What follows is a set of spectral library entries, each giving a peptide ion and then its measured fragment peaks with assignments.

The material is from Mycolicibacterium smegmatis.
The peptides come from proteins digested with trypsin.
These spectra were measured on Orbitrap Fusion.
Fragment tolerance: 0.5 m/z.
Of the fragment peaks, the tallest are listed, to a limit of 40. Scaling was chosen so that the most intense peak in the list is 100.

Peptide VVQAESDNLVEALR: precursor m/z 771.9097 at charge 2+
```text
129.12 [40]
136.14 [38]
152.00 [33]
159.12 [78]
171.14 [92] <a2>
172.22 [34]
175.20 [71] <y1>
183.15 [34]
185.16 [28]
187.06 [49]
199.25 [65] <b2>
200.19 [46]
201.13 [29]
228.15 [34]
300.06 [27]
312.22 [100]
327.22 [49] <b3>
343.15 [33]
359.34 [58] <y3>
366.12 [33]
403.67 [29]
488.27 [57] <y4>
553.46 [28]
587.41 [55] <y5>
664.03 [79]
814.56 [45] <y7>
828.50 [31]
901.54 [93]
902.64 [39]
939.76 [37]
940.56 [28]
974.42 [33]
998.58 [33]
1004.53 [34]
1006.01 [27]
1016.58 [83] <y9>
1017.57 [41] <y9 isotope>
1145.60 [70] <y10>
1216.66 [95] <y11>
1217.63 [42] <y11 isotope>
```
How sure: very high

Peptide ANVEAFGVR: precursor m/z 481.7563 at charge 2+
```text
129.20 [36]
130.12 [18]
136.14 [18]
141.10 [26]
145.09 [11]
157.12 [11] <y1-H2O>
158.10 [25] <a2 or y1-NH3>
159.12 [15]
169.11 [39] <b2-NH3>
173.12 [12]
175.16 [47] <y1>
183.11 [15]
185.15 [10]
186.14 [100] <b2>
187.13 [22]
201.21 [17]
214.07 [11]
229.17 [14]
232.17 [21]
240.13 [32] <y4 2+>
249.19 [9]
257.20 [10] <a3 or y2-NH3>
285.14 [11] <b3>
288.20 [9]
300.22 [10]
314.22 [16] <y3-NH3>
331.19 [19] <y3>
369.19 [11]
414.29 [9] <b4>
446.26 [10] <y8 2+>
461.26 [13] <y4-NH3>
478.25 [35] <y4>
549.32 [93] <y5>
550.26 [18] <y5 isotope>
660.36 [18] <y6-H2O>
678.40 [85] <y6>
679.38 [18] <y6 isotope>
706.39 [9]
777.40 [44] <y7>
778.35 [14] <y7 isotope>
```
How sure: very high

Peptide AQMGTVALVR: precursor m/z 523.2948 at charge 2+
```text
129.13 [12]
130.14 [11]
155.03 [9]
159.09 [21]
166.07 [14]
175.13 [51] <y1>
183.08 [47] <b2-NH3>
185.14 [67]
186.23 [9]
187.11 [12]
197.15 [9]
200.13 [55] <b2>
201.12 [26]
213.16 [22]
215.21 [11]
229.06 [16]
232.16 [10]
243.13 [9]
282.17 [16]
289.20 [12]
300.14 [11]
303.24 [15] <a3>
458.32 [24] <y4>
460.21 [11]
478.73 [9]
533.30 [15]
557.48 [9] <y5>
640.26 [12]
646.39 [28]
647.46 [13]
658.38 [11] <y6>
715.49 [66] <y7>
716.58 [17] <y7 isotope>
828.53 [13] <y8-H2O>
832.49 [83]
833.48 [42]
846.55 [100] <y8>
847.54 [27] <y8 isotope>
945.48 [9]
957.53 [9] <y9-NH3>
```
How sure: very high